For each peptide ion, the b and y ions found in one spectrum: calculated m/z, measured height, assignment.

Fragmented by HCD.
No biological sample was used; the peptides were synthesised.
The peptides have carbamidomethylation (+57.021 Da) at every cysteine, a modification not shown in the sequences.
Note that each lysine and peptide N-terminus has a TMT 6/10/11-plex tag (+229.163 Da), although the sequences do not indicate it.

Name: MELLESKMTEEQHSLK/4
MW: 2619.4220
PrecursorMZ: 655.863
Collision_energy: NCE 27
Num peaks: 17
357.229 36 y4++
376.276 29 y1
421.258 7 y5++
489.360 50 y2
576.392 100 y3
592.662 7 y11+++
603.337 7 b3
645.381 21 b7++
682.353 29 b13+++
710.901 14 b8++
711.364 36 b14+++
713.451 21 y4
761.425 14 b9++
825.946 36 b10++
845.464 7 b5
890.467 71 b11++
954.497 100 b12++

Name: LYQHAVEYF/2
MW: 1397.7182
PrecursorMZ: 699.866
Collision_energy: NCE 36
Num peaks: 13
166.086 5 y1
329.150 6 y2
343.254 6 b1
386.221 90 b4++
421.740 63 b5++
471.274 16 b6++
506.318 13 b2
535.795 18 b7++
634.376 100 b3
771.435 18 b4
842.472 13 b5
941.541 4 b6
1070.583 3 b7

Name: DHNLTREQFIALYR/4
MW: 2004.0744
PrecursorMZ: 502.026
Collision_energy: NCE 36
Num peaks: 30
175.119 28 y1
241.632 21 b2++
298.653 35 b3++
338.182 20 y2
345.197 34 b1
355.195 4 b4++
365.863 3 b7+++
399.224 13 y9+++
405.719 1 b5++
408.549 17 b8+++
451.266 29 y3
457.572 2 b9+++
482.256 32 b2
483.770 3 b6++
522.303 100 y4
548.291 15 b7++
596.299 8 b3
598.333 26 y9++
612.320 68 b8++
635.388 19 y5
648.857 29 y10++
685.854 29 b9++
705.399 20 y11++
709.383 2 b4
742.396 7 b10++
762.420 14 y12++
777.915 4 b11++
782.456 5 y6
910.515 2 y7
1039.557 3 y8

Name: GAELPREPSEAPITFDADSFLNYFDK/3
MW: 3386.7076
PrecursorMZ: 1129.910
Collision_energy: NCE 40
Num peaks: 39
120.081 18 immonium F
287.192 7 b1
358.229 12 b2
376.276 100 y1
427.258 10 b6++
487.271 44 b3
491.303 29 y2
491.780 5 b7++
583.822 2 b9++
600.355 42 b4
638.371 34 y3
648.343 38 b10++
683.862 23 b11++
732.388 25 b12++
788.930 19 b13++
801.434 27 y4
839.454 13 b14++
853.509 5 b6
912.988 5 b15++
915.477 26 y5
970.502 45 b16++
982.552 7 b7
1006.020 5 b17++
1028.561 16 y6
1063.534 32 b18++
1107.050 11 b19++
1175.630 8 y7
1180.584 5 b20++
1262.662 17 y8
1294.147 3 b22++
1295.679 27 b10
1366.716 15 b11
1377.689 4 y9
1448.726 8 y10
1563.753 3 y11
1576.853 4 b13
1677.901 3 b14
1710.821 4 y12
1939.996 4 b16

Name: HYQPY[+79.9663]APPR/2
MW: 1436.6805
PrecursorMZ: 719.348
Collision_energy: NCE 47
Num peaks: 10
175.119 58 y1
272.172 25 y2
367.229 100 b1
369.224 63 y3
378.206 9 b4++
440.262 15 y4
530.292 51 b2
658.351 72 b3
780.344 31 y6
1071.466 8 y8

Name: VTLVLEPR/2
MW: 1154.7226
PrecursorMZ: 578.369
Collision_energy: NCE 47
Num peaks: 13
175.119 46 y1
272.172 100 y2
329.239 19 b1
401.214 1 y3
430.286 30 b2
514.298 2 y4
543.370 40 b3
613.367 2 y5
642.439 27 b4
726.451 2 y6
755.523 5 b5
827.499 3 y7
884.565 2 b6

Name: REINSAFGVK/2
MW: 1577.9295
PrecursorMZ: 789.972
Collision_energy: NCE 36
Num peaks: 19
376.276 100 y1
386.271 30 b1
475.344 12 y2
515.314 10 b2
532.366 30 y3
552.804 7 b8++
602.338 5 b9++
628.398 4 b3
679.434 21 y4
742.441 11 b4
750.471 15 y5
837.503 10 y6
900.510 8 b6
951.546 12 y7
1047.578 11 b7
1064.630 12 y8
1104.600 12 b8
1193.673 20 y9
1203.668 27 b9

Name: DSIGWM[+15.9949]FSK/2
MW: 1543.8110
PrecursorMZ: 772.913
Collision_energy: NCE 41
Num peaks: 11
345.197 76 b1
376.276 42 y1
432.229 100 b2
463.308 40 y2
545.313 44 b3
602.335 77 b4
610.376 37 y3
757.412 2 y4
788.414 34 b5
935.449 2 b6
1000.512 1 y6

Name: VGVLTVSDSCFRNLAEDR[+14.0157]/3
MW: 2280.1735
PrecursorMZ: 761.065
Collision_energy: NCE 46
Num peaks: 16
189.135 100 y1
304.162 35 y2
329.239 19 b1
386.260 46 b2
433.204 3 y3
485.328 50 b3
504.241 11 y4
517.773 1 y8++
598.413 27 b4
617.325 6 y5
641.304 10 y10++
699.460 17 b5
731.368 10 y6
798.529 3 b6
885.561 2 b7
1000.588 3 b8

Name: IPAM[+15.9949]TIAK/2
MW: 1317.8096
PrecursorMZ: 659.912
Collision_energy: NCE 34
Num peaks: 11
343.254 100 b1
376.276 14 y1
440.307 2 b2
447.313 22 y2
488.789 7 y7++
511.344 3 b3
560.397 12 y3
661.445 9 y4
759.427 1 b5
879.517 2 y6
976.570 18 y7